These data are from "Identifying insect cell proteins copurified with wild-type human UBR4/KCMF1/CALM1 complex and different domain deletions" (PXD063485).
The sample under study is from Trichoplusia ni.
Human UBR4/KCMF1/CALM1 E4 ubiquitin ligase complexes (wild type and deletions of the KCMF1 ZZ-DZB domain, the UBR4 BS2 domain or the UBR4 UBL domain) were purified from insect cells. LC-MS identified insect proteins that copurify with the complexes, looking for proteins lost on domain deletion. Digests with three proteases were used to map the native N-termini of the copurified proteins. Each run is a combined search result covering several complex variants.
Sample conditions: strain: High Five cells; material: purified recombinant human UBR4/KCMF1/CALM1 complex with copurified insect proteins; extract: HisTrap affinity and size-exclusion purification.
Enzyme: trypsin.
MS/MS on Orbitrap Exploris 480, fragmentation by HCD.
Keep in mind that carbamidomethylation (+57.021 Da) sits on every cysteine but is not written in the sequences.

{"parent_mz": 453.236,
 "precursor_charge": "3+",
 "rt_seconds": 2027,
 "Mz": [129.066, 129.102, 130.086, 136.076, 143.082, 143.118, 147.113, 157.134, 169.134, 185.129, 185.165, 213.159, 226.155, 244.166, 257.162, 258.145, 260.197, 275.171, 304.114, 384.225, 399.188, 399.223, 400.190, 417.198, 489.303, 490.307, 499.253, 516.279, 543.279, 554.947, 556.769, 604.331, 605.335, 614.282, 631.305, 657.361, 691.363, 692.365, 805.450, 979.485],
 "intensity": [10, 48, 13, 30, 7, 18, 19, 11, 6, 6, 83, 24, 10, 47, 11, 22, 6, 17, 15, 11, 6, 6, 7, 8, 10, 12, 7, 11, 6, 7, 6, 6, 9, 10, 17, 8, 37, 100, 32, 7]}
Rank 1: IKLEDGADNGTPK
How sure: strong
PTMs: none
Share of listed intensity explained: 27%
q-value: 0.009
Protein: Nucleolar protein 58 (LOC113501219, A0A7E5WD37)
Position in protein: 460-472
Taxon: Trichoplusia ni
Neutral mass: 1356.686 Da
Explained peaks: y1-H2O at 129.102, y1-NH3 at 130.086, y1 at 147.113, b3-H2O++ at 169.134, y2-H2O at 226.155, y2 at 244.166, y4-H2O at 384.225, y5-NH3 at 499.253, y5 at 516.279, y6-NH3 at 614.282, y6 at 631.305